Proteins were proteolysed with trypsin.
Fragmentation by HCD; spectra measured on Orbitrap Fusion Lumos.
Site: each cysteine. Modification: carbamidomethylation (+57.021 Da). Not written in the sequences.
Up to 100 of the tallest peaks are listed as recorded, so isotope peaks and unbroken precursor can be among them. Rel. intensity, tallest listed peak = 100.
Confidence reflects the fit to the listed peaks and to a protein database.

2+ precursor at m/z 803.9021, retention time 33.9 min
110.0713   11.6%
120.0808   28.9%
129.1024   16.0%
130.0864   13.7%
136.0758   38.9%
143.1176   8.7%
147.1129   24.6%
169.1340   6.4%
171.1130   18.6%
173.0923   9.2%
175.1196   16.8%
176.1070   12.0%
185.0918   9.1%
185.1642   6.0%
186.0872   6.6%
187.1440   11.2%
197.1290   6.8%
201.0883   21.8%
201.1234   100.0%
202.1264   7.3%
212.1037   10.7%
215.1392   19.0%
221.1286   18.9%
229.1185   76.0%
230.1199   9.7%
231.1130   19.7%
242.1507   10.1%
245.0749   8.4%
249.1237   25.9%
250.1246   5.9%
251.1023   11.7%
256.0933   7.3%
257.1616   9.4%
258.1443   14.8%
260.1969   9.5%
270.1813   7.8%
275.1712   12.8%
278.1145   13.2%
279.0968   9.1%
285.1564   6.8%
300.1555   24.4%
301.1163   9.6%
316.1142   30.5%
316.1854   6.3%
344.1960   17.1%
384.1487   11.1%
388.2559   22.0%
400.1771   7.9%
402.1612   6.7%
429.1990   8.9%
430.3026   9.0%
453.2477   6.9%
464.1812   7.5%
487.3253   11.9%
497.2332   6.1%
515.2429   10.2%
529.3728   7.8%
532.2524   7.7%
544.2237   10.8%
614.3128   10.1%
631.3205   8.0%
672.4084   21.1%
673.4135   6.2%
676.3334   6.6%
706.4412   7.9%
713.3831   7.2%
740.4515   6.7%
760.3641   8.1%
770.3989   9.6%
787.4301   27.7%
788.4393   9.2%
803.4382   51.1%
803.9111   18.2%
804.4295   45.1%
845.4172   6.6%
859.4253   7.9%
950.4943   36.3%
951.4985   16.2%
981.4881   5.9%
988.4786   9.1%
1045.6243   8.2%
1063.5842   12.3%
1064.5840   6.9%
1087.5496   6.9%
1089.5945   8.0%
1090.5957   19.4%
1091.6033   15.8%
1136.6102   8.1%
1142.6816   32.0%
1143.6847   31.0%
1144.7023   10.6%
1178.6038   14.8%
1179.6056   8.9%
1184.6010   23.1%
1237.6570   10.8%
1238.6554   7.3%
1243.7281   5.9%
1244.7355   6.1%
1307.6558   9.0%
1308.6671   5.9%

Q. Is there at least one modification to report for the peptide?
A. No, there is none to report.

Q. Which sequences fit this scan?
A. {"DLAEDLYDGQVLQK": "99%"}

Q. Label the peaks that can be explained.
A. 147.1129 -> y1, 275.1712 -> y2, 388.2559 -> y3, 487.3253 -> y4, 672.4084 -> y6, 787.4301 -> y7, 950.4943 -> y8, 1063.5842 -> y9, 1178.6038 -> y10, 1307.6558 -> y11, 229.1185 -> b2, 300.1555 -> b3, 429.1990 -> b4, 544.2237 -> b5, 129.1024 -> y1-H2O, 130.0864 -> y1-NH3, 257.1616 -> y2-H2O, 258.1443 -> y2-NH3, 770.3989 -> y7-NH3, 201.1234 -> a2, 285.1564 -> GQV internal, 301.1163 -> DGQ internal, 316.1142 -> AED internal, 464.1812 -> YDGQ internal, 136.0758 -> imm(Y), 202.1264 -> a2 M+1, 230.1199 -> b2 M+1, 673.4135 -> y6 M+1, 788.4393 -> y7 M+1, 951.4985 -> y8 M+1, 1064.5840 -> y9 M+1, 1179.6056 -> y10 M+1, 1308.6671 -> y11 M+1
Another precursor seems to contribute: FTITPSTTQVVGILK, 2+, precursor 802.96. Ions: 249.1237 -> b2, 260.1969 -> y2, 430.3026 -> y4, 529.3728 -> y5, 1045.6243 -> y10, 1142.6816 -> y11, 1243.7281 -> y12